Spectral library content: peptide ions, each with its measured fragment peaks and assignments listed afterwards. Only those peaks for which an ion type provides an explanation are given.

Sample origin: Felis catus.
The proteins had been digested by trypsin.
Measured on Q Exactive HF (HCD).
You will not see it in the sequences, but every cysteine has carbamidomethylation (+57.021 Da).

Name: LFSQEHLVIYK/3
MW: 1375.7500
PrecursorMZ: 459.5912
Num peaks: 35
72.082 51 imm. V
74.061 1 y1 2+
84.045 5 imm. E-H2O
84.082 21 imm. K-NH3
86.097 100 imm. L/I
101.072 4 imm. Q
102.056 2 imm. E
110.072 14 imm. H
120.081 49 imm. F
129.103 26 y1-H2O
130.087 15 y1-NH3
136.076 22 imm. Y
147.113 20 y1
185.165 2 int LV-CO
207.113 3 int FS-CO
213.160 3 int LV
216.099 5 int SQ
233.165 11 a2
235.109 1 int FS
249.100 2 int EH-H2O
251.150 4 int HL
267.111 4 int EH
292.166 2 y2-H2O
310.176 11 y2
350.219 2 int HLV
380.194 3 int EHL
423.258 3 y3
463.302 1 int HLVI
469.241 15 b8-NH3 2+
479.263 2 int EHLV
482.198 2 int SQEH
506.780 1 y8-NH3 2+
522.327 2 y4
525.783 2 b9-NH3 2+
742.356 2 b6
Certainty: 95%

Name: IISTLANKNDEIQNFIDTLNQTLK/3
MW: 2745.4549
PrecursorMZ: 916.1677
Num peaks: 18
129.103 63 y1-H2O
130.087 18 y1-NH3
147.113 29 y1
199.181 100 a2
227.176 51 b2
260.197 6 y2
296.197 12 b3-H2O
314.207 13 b3
361.244 14 y3
397.245 15 b4-H2O
489.305 6 y4
603.350 23 y5
716.442 7 y6
817.473 31 y7
932.504 33 y8
1045.599 24 y9
1192.656 10 y10
1199.627 14 b11
Certainty: 99%

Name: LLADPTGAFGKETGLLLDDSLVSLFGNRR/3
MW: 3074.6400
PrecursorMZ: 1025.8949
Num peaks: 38
213.087 9 int DP
227.176 89 b2
231.097 8 int ET
238.119 10 int PTG-H2O
243.134 8 y4-NH3 2+
256.129 21 int PTG
298.214 10 b3
300.155 25 int LAD
327.168 27 int PTGA
413.234 21 b4
466.262 7 y8-NH3 2+
474.237 8 int PTGAF
574.830 56 y10 2+
632.345 59 y11 2+
802.938 7 y14 2+
832.435 18 y7-NH3
859.481 9 y15 2+
888.000 33 y16 2+
926.825 7 y26 3+
931.499 7 y8-NH3
938.525 40 y17 2+
1003.043 43 y18 2+
1058.587 9 y19-NH3 2+
1067.079 20 y19 2+
1086.580 8 y20-H2O 2+
1095.607 81 y20 2+
1148.663 32 y10
1169.138 56 y21 2+
1204.635 29 y22 2+
1233.173 45 y23 2+
1246.672 8 y11-NH3
1263.698 35 y11
1283.680 25 y24 2+
1323.199 16 y25-H2O 2+
1323.698 37 y25-NH3 2+
1332.213 100 y25 2+
1361.662 9 y12-NH3
1389.743 7 y26 2+
Certainty: 99%